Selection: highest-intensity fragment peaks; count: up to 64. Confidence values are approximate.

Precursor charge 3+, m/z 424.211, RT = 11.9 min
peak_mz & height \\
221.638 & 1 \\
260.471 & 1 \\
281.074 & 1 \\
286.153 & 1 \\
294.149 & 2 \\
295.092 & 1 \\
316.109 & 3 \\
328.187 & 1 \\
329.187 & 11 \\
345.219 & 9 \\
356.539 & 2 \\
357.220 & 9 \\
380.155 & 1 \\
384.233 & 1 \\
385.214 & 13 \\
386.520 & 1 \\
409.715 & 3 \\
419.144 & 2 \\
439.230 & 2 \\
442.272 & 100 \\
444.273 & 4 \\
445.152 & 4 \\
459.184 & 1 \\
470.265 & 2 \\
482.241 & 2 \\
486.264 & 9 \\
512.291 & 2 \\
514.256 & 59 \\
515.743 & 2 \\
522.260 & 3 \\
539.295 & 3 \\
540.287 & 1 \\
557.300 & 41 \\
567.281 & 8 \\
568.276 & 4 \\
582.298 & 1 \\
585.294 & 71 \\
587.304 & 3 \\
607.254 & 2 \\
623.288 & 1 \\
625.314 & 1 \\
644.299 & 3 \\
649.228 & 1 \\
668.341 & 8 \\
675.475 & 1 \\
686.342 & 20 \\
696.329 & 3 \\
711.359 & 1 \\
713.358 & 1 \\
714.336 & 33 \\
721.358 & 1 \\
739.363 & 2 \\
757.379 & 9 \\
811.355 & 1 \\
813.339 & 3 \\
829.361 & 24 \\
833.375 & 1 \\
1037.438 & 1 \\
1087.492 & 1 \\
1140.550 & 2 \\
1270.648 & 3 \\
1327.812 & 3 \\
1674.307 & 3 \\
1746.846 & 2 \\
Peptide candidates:
#1 REVEAEDPGRL | 0.99
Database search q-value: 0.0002
Protein: Hyaluronan synthase 1 (HAS1, Q92839)
Location: 184-194
Stretches of unproven order: R1-E2, G9-L11
Peaks accounted for:
- 221.638: y4++
- 286.153: b2
- 316.109: int. AED
- 345.219: y3
- 357.220: a3
- 385.214: b3
- 442.272: y4
- 445.152: int. EAED
- 486.264: a4
- 514.256: b4
- 539.295: y5-H2O
- 557.300: y5
- 567.281: b5-H2O
- 568.276: b5-NH3
- 585.294: b5
- 668.341: y6-H2O
- 686.342: y6
- 696.329: b6-H2O
- 714.336: b6
- 739.363: y7-H2O
- 757.379: y7
- 811.355: b7-H2O
- 829.361: b7

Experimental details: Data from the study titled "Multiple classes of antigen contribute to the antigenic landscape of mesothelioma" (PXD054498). Origin (species): Homo sapiens. Sample details: material: pleural effusion cells; clinical group: epithelioid malignant pleural mesothelioma; extract: HLA class I peptides (W6/32 immunoprecipitation). The experiment did not involve protease digestion of the sample. Analysis was carried out on Bruker Daltonics timsTOF series.